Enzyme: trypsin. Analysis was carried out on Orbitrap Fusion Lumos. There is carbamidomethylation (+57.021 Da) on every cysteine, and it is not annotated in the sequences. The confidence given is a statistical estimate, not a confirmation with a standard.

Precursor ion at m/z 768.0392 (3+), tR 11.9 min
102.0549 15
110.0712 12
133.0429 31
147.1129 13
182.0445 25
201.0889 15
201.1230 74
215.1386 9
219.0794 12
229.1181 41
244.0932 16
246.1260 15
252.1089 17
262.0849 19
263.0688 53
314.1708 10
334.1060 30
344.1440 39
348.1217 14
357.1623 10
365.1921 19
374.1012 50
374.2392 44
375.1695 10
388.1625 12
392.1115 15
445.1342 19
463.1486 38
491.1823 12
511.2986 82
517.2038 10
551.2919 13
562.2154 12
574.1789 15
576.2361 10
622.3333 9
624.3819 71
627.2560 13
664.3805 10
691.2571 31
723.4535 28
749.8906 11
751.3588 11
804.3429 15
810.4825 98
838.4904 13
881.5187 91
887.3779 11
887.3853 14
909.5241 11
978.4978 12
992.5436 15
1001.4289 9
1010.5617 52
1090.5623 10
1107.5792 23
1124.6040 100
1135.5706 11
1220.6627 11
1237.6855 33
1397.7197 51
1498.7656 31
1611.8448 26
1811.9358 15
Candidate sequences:
- VEDM[+15.9949]AELTCLNEASVLHNLK (prob. 0.99)
Modified residues: oxidation on M4 | Monoisotopic mass: 2301.0981 Da | Matched intensity: 86% | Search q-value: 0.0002 | Measured neutral mass: 2301.096 Da | Residues whose order the peaks leave open: V1-E2, N18-L19
Peak assignments:
- y1, 147.11
- y3, 374.24
- y4, 511.30
- y5, 624.38
- y6, 723.45
- y7, 810.48
- y8, 881.52
- y9, 1010.56
- y10, 1124.60
- y11, 1237.69
- y12, 1397.72
- y13, 1498.77
- y13^2+, 749.89
- y14, 1611.84
- y16, 1811.94
- b2, 229.12
- b3, 344.14
- b4, 491.18
- b5, 562.22
- b6, 691.26
- b7, 804.34
- y9-H2O, 992.54
- y10-NH3, 1107.58
- y11-NH3, 1220.66
- b8-H2O, 887.38
- b9-CH4SO, 1001.43
- a2, 201.12
- LT internal, 215.14
- M[+15.9949]A internal, 219.08
- NE internal, 244.09
- HN internal, 252.11
- TC internal, 262.08
- DM[+15.9949] internal, 263.07
- AEL internal, 314.17
- DM[+15.9949]A internal, 334.11
- M[+15.9949]AE internal, 348.12
- LHN internal, 365.19
- EDM[+15.9949]-H2O internal, 374.10
- LTC internal, 375.17
- CLN internal, 388.16
- EDM[+15.9949] internal, 392.11
- EDM[+15.9949]A internal, 463.15
- CLNE internal, 517.20
- imm E, 102.05
- imm H, 110.07
- imm C(cam), 133.04